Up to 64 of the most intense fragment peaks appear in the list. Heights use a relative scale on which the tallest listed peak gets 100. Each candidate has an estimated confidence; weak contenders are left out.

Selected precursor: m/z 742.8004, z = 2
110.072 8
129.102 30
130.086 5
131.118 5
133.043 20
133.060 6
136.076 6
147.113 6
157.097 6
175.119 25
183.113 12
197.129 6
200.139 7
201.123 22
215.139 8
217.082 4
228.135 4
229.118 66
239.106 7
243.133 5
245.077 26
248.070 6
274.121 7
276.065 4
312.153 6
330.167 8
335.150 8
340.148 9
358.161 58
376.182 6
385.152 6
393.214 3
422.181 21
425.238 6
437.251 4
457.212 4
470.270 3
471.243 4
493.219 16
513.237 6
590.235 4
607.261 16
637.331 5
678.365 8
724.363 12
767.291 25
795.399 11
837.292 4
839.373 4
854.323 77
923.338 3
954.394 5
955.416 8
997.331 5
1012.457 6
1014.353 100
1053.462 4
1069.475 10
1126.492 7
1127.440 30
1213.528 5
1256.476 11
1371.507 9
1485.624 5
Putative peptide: LDELC[+57.0215]SC[+57.0215]NASC[+57.0215]R
ID confidence: 0.99
Formula: C55H93N19O23S3
Theoretical neutral mass: 1483.5854 Da
Share of listed intensity explained: 70%
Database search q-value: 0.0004
Neutral mass: 1483.586 Da
Peak labels:
y1	175.119
y2	335.150
y3	422.181
y4	493.219
y5	607.261
y6	767.291
y7	854.323
y8	1014.353
y9	1127.440
y10	1256.476
y11	1371.507
b2	229.118
b3	358.161
b4	471.243
y5-NH3	590.235
y7-NH3	837.292
y8-NH3	997.331
b3-H2O	340.148
a2	201.123
a3	330.167
EL-CO internal	215.139
DE-CO internal	217.082
EL internal	243.133
DE internal	245.077
C[+57.0215]S internal	248.070
LC[+57.0215] internal	274.121
immonium C(cam)	133.043

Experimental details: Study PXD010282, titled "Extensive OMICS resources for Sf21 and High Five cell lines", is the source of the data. The study's record names Spodoptera frugiperda and Trichoplusia ni. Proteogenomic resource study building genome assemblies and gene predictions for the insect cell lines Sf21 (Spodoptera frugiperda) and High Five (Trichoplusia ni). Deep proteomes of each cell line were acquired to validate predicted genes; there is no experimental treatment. Sample conditions: strain: Sf21; material: cells; extract: tryptic peptides, high pH reversed-phase prefractionated; method: MaxQuant Andromeda peak list, HCD FTMS. The protein sample was treated with trypsin for digestion. Note that fragments of known charge are reported as if singly charged.